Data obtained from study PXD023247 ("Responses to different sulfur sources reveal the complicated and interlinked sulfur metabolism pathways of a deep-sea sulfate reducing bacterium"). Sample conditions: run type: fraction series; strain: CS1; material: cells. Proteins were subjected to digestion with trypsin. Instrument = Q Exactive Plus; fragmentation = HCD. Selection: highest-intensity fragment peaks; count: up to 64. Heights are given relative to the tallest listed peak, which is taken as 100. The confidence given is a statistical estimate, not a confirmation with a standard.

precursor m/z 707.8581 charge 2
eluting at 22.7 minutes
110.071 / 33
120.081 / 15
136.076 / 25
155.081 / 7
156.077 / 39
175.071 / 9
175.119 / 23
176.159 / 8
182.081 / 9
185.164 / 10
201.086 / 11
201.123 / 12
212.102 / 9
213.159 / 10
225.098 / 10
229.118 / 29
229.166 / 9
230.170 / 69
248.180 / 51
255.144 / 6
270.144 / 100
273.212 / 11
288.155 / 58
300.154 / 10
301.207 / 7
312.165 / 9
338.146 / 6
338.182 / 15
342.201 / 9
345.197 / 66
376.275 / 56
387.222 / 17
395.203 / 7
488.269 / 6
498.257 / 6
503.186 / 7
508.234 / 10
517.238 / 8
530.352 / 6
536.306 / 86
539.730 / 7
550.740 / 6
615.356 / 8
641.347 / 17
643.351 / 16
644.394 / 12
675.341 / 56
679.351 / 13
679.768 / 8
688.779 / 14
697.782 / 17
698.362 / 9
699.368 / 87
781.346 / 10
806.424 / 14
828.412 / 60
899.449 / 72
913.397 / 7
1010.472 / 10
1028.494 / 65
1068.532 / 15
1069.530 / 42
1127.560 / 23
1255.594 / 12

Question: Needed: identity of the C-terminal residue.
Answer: K, that is, lysine.

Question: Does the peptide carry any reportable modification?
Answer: Yes. Modification(s): carbamidomethylation on C9 and a TMT 6/10/11-plex tag on K10.

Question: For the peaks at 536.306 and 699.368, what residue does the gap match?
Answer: Gap: 163.062 | Match: tyrosine (Y) | Residue mass: 163.063

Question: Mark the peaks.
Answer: 136.076 imm. Y | 175.071 b2 | 185.164 int(IV-CO) | 201.086 int(EA) | 201.123 int(SI) | 213.159 int(IV) | 229.118 int(VE) | 230.170 whole tag | 270.144 b3-H2O | 288.155 b3 | 300.154 int(VEA) | 342.201 int(IVE) | 376.275 y1 | 387.222 b4 | 498.257 b5-H2O | 536.306 y2 | 699.368 y3 | 828.412 y4 | 899.449 y5 | 1010.472 y6-H2O | 1028.494 y6 | 1127.560 y7

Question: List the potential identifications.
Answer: SSIVEAEYC(cam)K(tmt) - near certain

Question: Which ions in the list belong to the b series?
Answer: b2, b3 and b4.

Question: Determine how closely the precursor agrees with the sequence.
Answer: The deviation from the calculated m/z of 707.8579 is +0.3 ppm.